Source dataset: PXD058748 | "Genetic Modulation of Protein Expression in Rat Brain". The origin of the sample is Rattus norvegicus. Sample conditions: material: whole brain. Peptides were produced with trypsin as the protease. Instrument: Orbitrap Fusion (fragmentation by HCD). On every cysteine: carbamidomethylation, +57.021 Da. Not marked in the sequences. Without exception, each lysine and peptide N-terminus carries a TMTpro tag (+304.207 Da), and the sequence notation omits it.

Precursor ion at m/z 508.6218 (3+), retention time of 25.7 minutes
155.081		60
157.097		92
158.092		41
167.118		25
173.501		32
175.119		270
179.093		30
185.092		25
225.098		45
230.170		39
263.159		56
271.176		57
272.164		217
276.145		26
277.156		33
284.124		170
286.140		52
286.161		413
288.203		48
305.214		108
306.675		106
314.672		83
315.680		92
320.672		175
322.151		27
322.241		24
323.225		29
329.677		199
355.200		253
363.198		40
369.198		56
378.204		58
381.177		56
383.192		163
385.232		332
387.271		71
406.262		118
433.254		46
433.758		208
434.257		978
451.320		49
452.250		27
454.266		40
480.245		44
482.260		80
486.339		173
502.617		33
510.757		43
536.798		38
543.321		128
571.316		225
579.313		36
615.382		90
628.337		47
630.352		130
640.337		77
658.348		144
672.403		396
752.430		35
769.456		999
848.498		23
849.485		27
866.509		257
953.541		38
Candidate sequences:
1. EHSPPGEVVLR (prob. 0.99)
Formula: C61[13C]7H111N17[15N]2O20
Theoretical neutral mass: 1522.8428 Da
Error: +0.5 ppm
Backbone bonds with an ion: 10 of 10
Annotation: y1 175.119, y2 288.203, y3 387.271, y4 486.339, y5 615.382, y6 672.403, y7 769.456, y7^2 385.232, y8 866.509, y8^2 433.758, y9 953.541, b1 434.257, b2 571.316, b2^2 286.161, b3 658.348, b3^2 329.677, b4^2 378.204, y1-NH3 158.092, y2-NH3 271.176, y7-NH3 752.430, y8-H2O 848.498, y8-NH3 849.485, y10-H2O^2 536.798, b2-H2O^2 277.156, b3-H2O 640.337, b3-H2O^2 320.672, b4-H2O^2 369.198, b7-H2O^2 510.757, a1 406.262, a2 543.321, a3 630.352, parent-H2O^3 502.617, PG internal 155.081, SP-CO internal 157.097, SP internal 185.092, HS internal 225.098, PGE internal 284.124, GEV internal 286.140, HSP internal 322.151, PPGE internal 381.177, PGEV internal 383.192, PPGEV internal 480.245, PGEVV internal 482.260, PPGEVV internal 579.313, cleaved tag 305.214